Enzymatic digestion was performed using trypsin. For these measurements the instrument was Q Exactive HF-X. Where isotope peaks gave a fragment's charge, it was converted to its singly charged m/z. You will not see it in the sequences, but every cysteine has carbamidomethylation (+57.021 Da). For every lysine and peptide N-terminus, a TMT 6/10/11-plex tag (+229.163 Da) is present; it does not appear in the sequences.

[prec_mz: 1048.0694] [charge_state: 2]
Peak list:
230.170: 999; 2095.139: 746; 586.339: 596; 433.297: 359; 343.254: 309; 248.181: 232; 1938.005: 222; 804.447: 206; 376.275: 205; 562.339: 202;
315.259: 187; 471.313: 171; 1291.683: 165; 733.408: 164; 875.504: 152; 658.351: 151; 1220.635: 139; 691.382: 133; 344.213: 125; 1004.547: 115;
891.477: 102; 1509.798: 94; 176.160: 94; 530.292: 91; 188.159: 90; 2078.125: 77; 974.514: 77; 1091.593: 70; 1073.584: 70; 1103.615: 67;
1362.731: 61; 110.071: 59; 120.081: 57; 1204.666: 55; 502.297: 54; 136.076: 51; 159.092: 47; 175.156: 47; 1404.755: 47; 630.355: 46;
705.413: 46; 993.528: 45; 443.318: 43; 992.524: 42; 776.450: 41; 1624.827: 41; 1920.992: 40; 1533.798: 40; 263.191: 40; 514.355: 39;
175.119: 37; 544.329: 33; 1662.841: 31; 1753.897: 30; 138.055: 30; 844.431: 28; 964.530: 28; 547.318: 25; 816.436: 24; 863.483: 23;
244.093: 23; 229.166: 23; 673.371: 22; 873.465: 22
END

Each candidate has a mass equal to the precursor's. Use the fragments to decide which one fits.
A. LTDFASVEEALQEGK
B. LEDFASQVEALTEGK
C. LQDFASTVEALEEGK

C. Matching b and y ions: 6 for A, 6 for B and 24 for C.

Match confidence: 99%
Marked peaks:
230.170,whole tag
2095.139,precursor
586.339,b3
433.297,y2
343.254,b1
804.447,b5
376.275,y1
562.339,y3
315.259,a1
471.313,b2
1291.683,b10
733.408,b4
875.504,y6
1220.635,b9
691.382,y4
1004.547,y7
891.477,b6
1509.798,y12
974.514,b7-H2O
1091.593,b8
1073.584,b8-H2O
1103.615,y8
1362.731,y11
120.081,immonium F
1204.666,y9
1404.755,b11
705.413,a4
993.528,b7 M+1
443.318,a2
992.524,b7
776.450,a5
1624.827,y13
1533.798,b12
544.329,y3-H2O
1662.841,b13
964.530,a7
863.483,a6
244.093,internal QD
673.371,y4-H2O
873.465,b6-H2O